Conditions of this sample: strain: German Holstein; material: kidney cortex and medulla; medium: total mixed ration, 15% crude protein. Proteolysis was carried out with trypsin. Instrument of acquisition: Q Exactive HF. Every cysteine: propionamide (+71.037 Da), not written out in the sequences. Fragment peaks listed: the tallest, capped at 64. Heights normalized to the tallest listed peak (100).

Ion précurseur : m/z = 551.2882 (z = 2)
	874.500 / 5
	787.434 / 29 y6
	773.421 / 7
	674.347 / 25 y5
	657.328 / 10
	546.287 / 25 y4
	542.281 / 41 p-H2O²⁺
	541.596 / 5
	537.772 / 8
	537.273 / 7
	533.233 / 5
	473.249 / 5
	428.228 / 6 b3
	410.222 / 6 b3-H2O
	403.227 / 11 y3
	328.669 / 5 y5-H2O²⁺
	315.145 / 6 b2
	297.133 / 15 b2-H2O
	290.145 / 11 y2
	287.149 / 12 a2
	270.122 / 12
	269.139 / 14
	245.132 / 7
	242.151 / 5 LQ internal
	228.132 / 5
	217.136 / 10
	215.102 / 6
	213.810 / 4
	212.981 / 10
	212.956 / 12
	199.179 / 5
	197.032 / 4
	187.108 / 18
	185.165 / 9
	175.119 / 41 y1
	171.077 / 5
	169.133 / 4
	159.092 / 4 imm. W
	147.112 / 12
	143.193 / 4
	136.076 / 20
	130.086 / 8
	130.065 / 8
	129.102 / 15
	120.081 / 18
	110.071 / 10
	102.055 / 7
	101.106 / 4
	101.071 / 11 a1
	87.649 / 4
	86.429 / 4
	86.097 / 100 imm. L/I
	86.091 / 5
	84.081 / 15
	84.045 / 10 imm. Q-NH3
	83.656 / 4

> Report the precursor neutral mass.
That works out to 1100.562 Da: (m/z − 1.00728) × 2.

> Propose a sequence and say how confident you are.
QWLQE[Methyl]IDR, probability 90%

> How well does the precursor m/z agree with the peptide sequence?
The error is +0.4 ppm, given a calculated m/z of 551.2880.

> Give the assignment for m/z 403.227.
The signal at m/z 403.227 is annotated y3: the last 3 residues (IDR), charge 1+.

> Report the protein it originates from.
Ras-related protein Rab-1B (RAB1B, Q2HJH2), residues 101 to 108; number of other genes with the same peptide: 2.